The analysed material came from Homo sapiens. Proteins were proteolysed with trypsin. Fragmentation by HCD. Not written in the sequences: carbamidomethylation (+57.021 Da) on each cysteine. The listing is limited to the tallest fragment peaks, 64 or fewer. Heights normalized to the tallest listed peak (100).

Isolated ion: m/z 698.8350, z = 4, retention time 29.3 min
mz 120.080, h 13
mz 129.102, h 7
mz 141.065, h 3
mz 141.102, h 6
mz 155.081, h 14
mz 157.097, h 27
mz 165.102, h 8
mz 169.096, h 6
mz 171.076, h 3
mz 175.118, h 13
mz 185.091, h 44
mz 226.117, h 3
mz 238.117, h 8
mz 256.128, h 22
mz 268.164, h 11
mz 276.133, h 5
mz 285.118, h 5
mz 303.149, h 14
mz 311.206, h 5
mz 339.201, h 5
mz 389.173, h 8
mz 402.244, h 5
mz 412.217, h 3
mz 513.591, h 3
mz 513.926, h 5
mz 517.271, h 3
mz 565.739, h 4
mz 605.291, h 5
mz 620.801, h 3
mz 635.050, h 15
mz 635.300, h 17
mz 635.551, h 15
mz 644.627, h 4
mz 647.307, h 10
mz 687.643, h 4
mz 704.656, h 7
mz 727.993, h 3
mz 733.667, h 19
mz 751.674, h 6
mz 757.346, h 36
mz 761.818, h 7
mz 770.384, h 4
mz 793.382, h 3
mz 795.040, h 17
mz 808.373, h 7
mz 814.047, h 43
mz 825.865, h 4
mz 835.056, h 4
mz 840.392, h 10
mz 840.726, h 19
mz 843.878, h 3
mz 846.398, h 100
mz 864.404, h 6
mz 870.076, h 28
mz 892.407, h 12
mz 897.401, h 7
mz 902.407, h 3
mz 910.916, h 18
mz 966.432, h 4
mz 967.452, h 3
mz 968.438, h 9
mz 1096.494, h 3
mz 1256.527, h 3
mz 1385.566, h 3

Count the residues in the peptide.
27 amino acid residues.

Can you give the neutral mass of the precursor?
It comes to 2791.311 Da, via (m/z − 1.00728) × 4.

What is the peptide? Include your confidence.
SPAPGLASGDRPPSVSSVHSEGDCNRR
Assignment confidence: 99%
Close rivals: none

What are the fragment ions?
- internal PA-CO, 141.102
- internal PG, 155.081
- a2, 157.097
- internal PA, 169.096
- y1, 175.118
- b2, 185.091
- internal APG, 226.117
- b3-H2O, 238.117
- b3, 256.128
- internal PGL, 268.164
- y4++, 303.149
- internal APGL, 339.201
- y6++, 389.173
- y9++, 565.739
- y4, 605.291
- y24++++, 635.050
- y24++++ iso1, 635.300
- y24++++ iso2, 635.551
- y17+++, 647.307
- y19+++, 704.656
- y20+++, 733.667
- y21+++, 757.346
- y22+++, 795.040
- y23+++, 814.047
- y15++, 843.878
- y24+++, 846.398
- y25+++, 870.076
- y16++, 892.407